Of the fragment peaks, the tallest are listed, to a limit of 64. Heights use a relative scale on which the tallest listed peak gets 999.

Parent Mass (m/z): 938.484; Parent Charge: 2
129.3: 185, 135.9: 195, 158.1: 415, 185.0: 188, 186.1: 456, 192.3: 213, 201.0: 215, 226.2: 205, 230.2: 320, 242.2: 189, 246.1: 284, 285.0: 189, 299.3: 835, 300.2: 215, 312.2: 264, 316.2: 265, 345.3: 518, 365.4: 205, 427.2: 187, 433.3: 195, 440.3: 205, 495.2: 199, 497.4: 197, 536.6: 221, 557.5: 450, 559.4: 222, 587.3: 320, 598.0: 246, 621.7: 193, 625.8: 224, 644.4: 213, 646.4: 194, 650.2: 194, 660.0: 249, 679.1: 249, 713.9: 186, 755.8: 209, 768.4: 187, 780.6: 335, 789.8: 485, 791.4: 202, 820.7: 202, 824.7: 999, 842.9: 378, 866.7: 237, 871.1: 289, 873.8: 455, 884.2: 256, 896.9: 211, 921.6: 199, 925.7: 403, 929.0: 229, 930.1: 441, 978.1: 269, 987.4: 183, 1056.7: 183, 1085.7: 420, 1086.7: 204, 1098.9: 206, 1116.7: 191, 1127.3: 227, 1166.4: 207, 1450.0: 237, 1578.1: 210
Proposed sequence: NALQC[+57.0215]GFC[+57.0215]TPGILVVAR
Posterior probability: 99%
PTMs: carbamidomethylation on C5 and carbamidomethylation on C8 | Cleavages seen: 11 of 16 | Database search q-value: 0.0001 | Order not shown by the fragments: N1-A2, P10-I12, L13-V14, A16-R17
Peak labels:
158.1  a2
186.1  b2
246.1  y2
299.3  b3
345.3  y3
427.2  b4
557.5  y5
559.4  a5
587.3  b5
644.4  b6
780.6  y14-H2O²⁺
789.8  y14²⁺
791.4  b7
824.7  y8
925.7  y9
1085.7  y10
1086.7  y10 isotope
1450.0  y13
1578.1  y14

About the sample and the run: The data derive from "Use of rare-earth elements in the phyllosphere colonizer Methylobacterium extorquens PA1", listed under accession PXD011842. Biological source: Methylorubrum extorquens PA1. Conditions of this sample: strain: PA1; material: bacterial cells. For digestion, trypsin was used. MS instrument: Orbitrap Fusion | fragmentation: HCD. Fragment masses are of low resolution, good to about 0.5 m/z.